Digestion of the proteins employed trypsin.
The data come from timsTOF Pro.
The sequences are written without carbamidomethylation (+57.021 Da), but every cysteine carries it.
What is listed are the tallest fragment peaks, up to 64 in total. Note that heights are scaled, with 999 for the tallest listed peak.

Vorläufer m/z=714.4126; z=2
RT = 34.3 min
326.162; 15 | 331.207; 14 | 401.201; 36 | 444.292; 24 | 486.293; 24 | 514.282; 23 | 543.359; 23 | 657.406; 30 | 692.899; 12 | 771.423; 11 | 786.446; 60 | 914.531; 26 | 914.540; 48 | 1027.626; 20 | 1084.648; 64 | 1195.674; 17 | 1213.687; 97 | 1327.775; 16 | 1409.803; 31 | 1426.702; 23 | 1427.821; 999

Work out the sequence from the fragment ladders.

Neutral precursor mass: 1426.811 Da, from m/z 714.4126 at charge 2+.

y-ion series, C-terminus onward, starting at 19.018 (water plus a proton):
y 331.207: +312.189 = a mass that would fit R + R
y 444.292: +113.085 = L/I
y 543.359: +99.067 = V
y 657.406: +114.047 = N
y 786.446: +129.040 = E
y 914.540: +128.094 = K
y 1027.626: +113.086 = L/I
y 1084.648: +57.022 = G
y 1213.687: +129.039 = E
Mass difference, last y ion to MH+: 214.13 = a gap, perhaps L/I + T

Starting from a proton (1.007), the b series reads from the N-terminus:
b 401.201: +400.194 = unidentified residues
b 514.282: +113.081 = L/I
b 771.423: +257.141 = a gap, perhaps E + K, or R + T

Combined: {214.13}EGLKENVL{312.189}. These steps give only the mass of each gap. Any L could be I.

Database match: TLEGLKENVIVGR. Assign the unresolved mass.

The gap of 214.13 is TL, calculated 214.132.
The gap of 312.189 is VGR, calculated 312.191.
Calculated mass 1426.814 Da; observed 1426.811 Da.

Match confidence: high, 99%
Annotated peaks:
331.207: y3 +VGR
444.292: y4 +I
543.359: y5 +V
657.406: y6 +N
786.446: y7 +E
914.540: y8 +K
1027.626: y9 +L
1084.648: y10 +G
1213.687: y11 +E
401.201: b4
514.282: b5 +L
771.423: b7 +KE
1195.674: y11-18
486.293: a5
1427.821: p